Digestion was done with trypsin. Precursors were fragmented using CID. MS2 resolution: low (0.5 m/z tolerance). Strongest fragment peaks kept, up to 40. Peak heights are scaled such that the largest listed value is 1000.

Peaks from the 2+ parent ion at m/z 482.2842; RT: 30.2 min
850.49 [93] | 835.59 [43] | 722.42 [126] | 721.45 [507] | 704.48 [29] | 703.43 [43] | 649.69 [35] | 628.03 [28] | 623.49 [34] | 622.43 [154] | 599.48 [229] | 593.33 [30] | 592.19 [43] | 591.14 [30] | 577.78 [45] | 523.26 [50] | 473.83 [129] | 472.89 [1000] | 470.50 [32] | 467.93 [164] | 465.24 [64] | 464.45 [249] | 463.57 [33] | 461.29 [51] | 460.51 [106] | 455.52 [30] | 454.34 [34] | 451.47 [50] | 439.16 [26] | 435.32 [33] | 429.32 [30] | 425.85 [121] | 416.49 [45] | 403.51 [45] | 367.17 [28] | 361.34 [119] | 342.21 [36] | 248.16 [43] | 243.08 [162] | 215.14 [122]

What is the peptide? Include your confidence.
IEVVRYGK 99%

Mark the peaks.
prec-H2O^2: 472.89
y_6: 721.45
b_2: 243.08
y_5: 622.43
y_6 isotope: 722.42
a_2: 215.14
y_7^2: 425.85
y_6^2: 361.34
y_7: 850.49
y_4: 523.26
y_6-H2O: 703.43
b_3: 342.21
y_5 isotope: 623.49
y_3: 367.17

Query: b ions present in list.
b2 and b3.